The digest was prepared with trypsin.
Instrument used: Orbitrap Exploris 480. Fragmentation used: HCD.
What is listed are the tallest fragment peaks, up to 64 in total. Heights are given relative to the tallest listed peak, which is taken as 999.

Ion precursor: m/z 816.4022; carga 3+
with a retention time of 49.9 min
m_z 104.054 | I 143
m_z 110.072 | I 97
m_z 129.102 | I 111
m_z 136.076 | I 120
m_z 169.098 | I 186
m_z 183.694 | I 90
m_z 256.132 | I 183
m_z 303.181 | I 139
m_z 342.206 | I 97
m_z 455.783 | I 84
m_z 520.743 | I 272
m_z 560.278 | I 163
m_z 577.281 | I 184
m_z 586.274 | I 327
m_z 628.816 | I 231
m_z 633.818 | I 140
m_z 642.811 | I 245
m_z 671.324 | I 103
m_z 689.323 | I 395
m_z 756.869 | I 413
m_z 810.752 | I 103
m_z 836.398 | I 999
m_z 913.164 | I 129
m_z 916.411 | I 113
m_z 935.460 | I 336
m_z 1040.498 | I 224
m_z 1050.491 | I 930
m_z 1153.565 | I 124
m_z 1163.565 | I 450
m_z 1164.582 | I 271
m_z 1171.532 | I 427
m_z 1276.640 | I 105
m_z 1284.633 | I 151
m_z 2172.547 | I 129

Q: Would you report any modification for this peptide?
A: No, none to report.

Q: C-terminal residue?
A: Arginine [R].

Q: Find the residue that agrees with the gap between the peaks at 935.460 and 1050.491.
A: Difference 115.031, in line with aspartate (D) (residue mass 115.027).

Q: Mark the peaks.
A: 303.181 [y2 +QR] | 560.278 [y4 +QE] | 689.323 [y5 +E] | 836.398 [y6 +F] | 935.460 [y7 +V] | 1050.491 [y8 +D] | 1163.565 [y9 +L] | 1276.640 [y10 +L] | 169.098 [b2 +PA] | 256.132 [b3 +S] | 1040.498 [b10] | 520.743 [b10^2] | 1171.532 [b11 +M] | 586.274 [b11^2] | 1284.633 [b12 +L] | 642.811 [b12^2] | 756.869 [b14^2 +LD] | 342.206 [internal-LLD] | 104.054 [imm M]

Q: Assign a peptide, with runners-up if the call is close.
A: PASPDKDTLDMLLDVFEQEQR
P(correct): 99%

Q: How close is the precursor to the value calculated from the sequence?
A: +6.6 ppm, based on a calculated m/z of 816.3968.